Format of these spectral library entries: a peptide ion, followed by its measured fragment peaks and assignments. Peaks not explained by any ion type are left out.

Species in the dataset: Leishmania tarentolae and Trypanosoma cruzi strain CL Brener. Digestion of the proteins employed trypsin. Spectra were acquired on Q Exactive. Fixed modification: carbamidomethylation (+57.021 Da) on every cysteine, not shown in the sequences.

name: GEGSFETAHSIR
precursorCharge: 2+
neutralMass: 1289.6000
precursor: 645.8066
mz: [120.0811,159.0773,175.1193,187.0722,375.2337,512.2903,524.2648,583.3315,684.3804,813.4231,960.4863,1104.5454]
rel_int: [0.27,0.14,0.21,0.49,0.18,0.22,0.24,0.18,0.72,1.00,0.51,0.19]
ion: ["Imm-F","a2","y1","b2","y3","y4","y9^2+","y5","y6","y7","y8","y10"]
Certainty: 0.99

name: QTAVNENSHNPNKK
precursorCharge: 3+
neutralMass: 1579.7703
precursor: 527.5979
mz: [110.0716,129.1026,130.0865,143.1181,147.1129,171.1138,173.0929,202.1190,212.1030,213.0873,214.1188,216.0981,226.0826,230.1141,244.0934,257.1969,275.2078,283.1408,284.1240,340.1986,369.2077,382.2090,389.2527,412.7242,469.7424,482.2195,486.3038,496.2540,521.5956,525.2605,534.2651,539.2469,582.7758,591.2877,596.7700,600.3491,625.2917,632.3109,640.8215,644.7908,667.8317,676.3402,708.8321,709.3378,717.8444,726.8668,737.4175,739.3417,824.4426,826.3745,938.4779,1067.5132,1077.4783,1181.5739]
rel_int: [0.16,0.40,0.16,0.25,0.27,0.07,0.03,0.07,0.20,0.07,0.03,0.03,0.03,0.09,0.13,0.05,0.12,0.06,0.07,0.10,0.09,0.07,0.03,0.06,0.13,0.06,0.40,0.07,0.70,0.12,0.19,0.19,0.30,1.00,0.10,0.23,0.10,0.11,0.35,0.03,0.08,0.35,0.05,0.07,0.08,0.08,0.10,0.08,0.10,0.09,0.10,0.03,0.09,0.06]
ion: ["Imm-H","y1-H2O","y1-NH3","int AV-CO","y1","int AV","int TA","a2","b2-H2O","b2-NH3","int VN","int NE-CO","int NE-H2O","b2","int NE","y2-H2O","y2","b3-H2O","b3-NH3","int PNK","y6^2+","b4-H2O","y3","y7^2+","y8^2+","b9-H2O^2+","y4","b5-H2O","precursor-H2O^3+","y9-H2O^2+","y9^2+","b10-H2O^2+","y10-NH3^2+","y10^2+","b11^2+","y5","b6-H2O","y11-NH3^2+","y11^2+","b12-H2O^2+","y12-NH3^2+","y12^2+","b13-H2O^2+","b13-NH3^2+","b13^2+","y13^2+","y6","b7-H2O","y7","b8-H2O","y8","y9","b10-H2O","y10"]
Certainty: 0.99